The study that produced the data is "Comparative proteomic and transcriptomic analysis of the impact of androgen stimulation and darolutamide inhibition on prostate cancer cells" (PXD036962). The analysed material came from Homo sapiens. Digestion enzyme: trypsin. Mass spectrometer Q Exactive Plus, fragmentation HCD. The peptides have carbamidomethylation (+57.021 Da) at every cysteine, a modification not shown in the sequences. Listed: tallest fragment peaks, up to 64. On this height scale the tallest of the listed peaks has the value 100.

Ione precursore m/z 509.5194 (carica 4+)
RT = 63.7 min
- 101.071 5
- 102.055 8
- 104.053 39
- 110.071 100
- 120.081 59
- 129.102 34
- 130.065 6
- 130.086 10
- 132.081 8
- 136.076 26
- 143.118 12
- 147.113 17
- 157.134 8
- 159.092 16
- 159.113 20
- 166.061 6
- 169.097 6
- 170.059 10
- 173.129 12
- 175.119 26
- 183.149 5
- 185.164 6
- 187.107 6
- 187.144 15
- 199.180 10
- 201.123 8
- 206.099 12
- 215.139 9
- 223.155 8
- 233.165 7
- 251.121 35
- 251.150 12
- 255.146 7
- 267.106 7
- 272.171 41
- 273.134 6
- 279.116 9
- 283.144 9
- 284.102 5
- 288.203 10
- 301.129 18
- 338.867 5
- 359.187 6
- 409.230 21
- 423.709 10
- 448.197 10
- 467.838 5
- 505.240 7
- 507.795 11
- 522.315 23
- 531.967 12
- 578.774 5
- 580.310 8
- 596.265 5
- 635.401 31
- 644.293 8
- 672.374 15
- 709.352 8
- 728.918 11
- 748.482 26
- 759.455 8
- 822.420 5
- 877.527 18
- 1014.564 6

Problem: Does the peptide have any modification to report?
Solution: The answer is no.

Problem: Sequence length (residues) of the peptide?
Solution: The peptide has 16 residues.

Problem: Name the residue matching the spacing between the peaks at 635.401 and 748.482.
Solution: The gap comes to 113.081. The residue that fits is leucine or isoleucine (L/I), residue mass 113.084.

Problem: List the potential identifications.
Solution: MFYHISLEHEILLHPR
Assignment confidence: confident

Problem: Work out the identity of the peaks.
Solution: 175.119 = y1 | 272.171 = y2 | 409.230 = y3 | 522.315 = y4 | 635.401 = y5 | 748.482 = y6 | 877.527 = y7 | 507.795 = y8^2 | 338.867 = y8^3 | 672.374 = y11^2 | 728.918 = y12^2 | 531.967 = y13^3 | 279.116 = b2 | 644.293 = b10^2 | 255.146 = y2-NH3 | 251.121 = a2 | 173.129 = int IS-CO | 201.123 = int IS | 223.155 = int HI-CO | 251.150 = int HI | 267.106 = int EH | 273.134 = int YH-CO | 301.129 = int YH | 448.197 = int FYH | 102.055 = immonium E | 104.053 = immonium M | 110.071 = immonium H | 120.081 = immonium F | 136.076 = immonium Y

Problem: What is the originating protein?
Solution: DNA-directed RNA polymerase II subunit RPB7 (POLR2G, P62487), residues 1 to 16.

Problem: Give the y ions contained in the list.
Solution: y1, y2, y3, y4, y5, y6, y7, y8, y11, y12 and y13.